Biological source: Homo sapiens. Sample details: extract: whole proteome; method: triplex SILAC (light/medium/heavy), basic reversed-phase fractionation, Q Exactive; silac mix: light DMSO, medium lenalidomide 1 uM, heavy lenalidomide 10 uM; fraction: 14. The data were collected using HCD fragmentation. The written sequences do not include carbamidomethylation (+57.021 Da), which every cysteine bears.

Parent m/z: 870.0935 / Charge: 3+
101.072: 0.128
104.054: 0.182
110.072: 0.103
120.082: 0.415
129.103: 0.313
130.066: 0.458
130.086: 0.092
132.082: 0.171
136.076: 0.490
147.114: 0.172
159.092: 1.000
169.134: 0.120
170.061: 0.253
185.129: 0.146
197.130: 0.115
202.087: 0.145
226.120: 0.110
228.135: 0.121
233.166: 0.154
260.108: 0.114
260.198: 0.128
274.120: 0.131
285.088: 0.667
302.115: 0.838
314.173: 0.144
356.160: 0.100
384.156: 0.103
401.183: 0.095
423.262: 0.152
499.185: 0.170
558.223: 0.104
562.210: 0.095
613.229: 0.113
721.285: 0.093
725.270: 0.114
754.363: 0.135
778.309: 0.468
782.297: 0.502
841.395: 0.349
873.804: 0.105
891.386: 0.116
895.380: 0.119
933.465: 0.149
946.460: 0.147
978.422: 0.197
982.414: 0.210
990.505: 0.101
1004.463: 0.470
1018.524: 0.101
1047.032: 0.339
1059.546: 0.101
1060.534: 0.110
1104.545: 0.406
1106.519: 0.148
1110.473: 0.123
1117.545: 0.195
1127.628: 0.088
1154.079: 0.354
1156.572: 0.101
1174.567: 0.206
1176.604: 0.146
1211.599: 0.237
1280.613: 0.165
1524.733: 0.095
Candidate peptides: {"WDVDGGLTQIDKYLYSSEDYIK": "very high, 99%"}
Formula: C119H174N26O40
Calculated monoisotopic mass: 2607.2381 Da
Precursor mass error: +7.9 ppm
Explained intensity: 47%
Bond coverage: 14 of 21
Protein match: 26S proteasome non-ATPase regulatory subunit 2 (PSMD2, Q13200)
Protein positions: 420-441
Taxon: Homo sapiens
Observed mass: 2607.259 Da
Peaks accounted for:
* 159.092 = Imm-W
* 302.115 = b2
* 136.076 = Imm-Y
* 1004.463 = y8
* 1104.545 = y19++
* 1154.079 = y20++
* 841.395 = y7
* 1047.032 = y18++
* 129.103 = y1-H2O
* 1211.599 = y21++
* 1117.545 = y9
* 147.114 = y1
* 1280.613 = y10
* 423.262 = y3
* 933.465 = y15++
* 754.363 = y6
* 274.120 = a2
* 260.198 = y2
* 101.072 = Imm-Q
* 228.135 = internal-GGL
* 1018.524 = y17++
* 401.183 = b3
* 130.086 = y1-NH3